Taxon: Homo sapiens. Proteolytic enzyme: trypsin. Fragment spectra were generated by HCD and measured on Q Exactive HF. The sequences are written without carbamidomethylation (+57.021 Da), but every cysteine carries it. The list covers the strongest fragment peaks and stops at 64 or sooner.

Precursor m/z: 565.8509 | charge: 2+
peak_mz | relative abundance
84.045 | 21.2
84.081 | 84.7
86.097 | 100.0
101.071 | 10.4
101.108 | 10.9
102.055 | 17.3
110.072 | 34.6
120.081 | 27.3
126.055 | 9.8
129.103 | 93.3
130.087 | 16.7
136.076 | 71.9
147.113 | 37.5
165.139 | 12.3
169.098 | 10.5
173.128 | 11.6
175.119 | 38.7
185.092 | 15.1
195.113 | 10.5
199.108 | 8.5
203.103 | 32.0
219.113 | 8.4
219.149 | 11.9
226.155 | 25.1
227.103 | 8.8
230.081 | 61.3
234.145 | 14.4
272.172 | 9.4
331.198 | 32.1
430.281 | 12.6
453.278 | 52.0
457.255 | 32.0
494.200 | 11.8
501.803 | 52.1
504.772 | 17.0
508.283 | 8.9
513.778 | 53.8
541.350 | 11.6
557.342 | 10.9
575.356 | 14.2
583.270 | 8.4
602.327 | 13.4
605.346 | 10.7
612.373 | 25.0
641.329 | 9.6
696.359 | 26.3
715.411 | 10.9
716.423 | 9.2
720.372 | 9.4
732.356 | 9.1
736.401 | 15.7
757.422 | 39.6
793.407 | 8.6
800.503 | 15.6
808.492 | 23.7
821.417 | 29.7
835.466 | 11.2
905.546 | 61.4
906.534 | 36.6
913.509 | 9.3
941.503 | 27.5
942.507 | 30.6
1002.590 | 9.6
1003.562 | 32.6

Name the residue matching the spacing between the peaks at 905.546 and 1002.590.
The step is 97.044; proline (P) has residue mass 97.053 and matches it.

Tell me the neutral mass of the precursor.
(m/z − 1.00728) × 2 = 1129.687 Da.

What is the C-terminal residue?
Lysine (K).

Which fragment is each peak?
- K-NH3 immonium, 84.08
- L/I immonium, 86.10
- a1, 101.11
- y1-H2O, 129.10
- y1-NH3, 130.09
- y1, 147.11
- b2, 226.16
- y2, 234.15
- y3, 331.20
- y9^2+, 453.28
- y10^2+, 501.80
- parent-NH3^2+, 557.34
- int(PPVPAL), 575.36
- y6, 612.37
- b8, 800.50
- y8, 808.49
- y9, 905.55
- y10, 1002.59

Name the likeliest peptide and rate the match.
KPPPVPALPSK [firm]

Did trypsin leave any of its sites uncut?
None were missed.

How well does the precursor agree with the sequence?
The theoretical m/z is 565.8502, which gives an error of +1.2 ppm.

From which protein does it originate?
E3 ubiquitin/ISG15 ligase TRIM25 (TRIM25, Q14258), residues 392 to 402.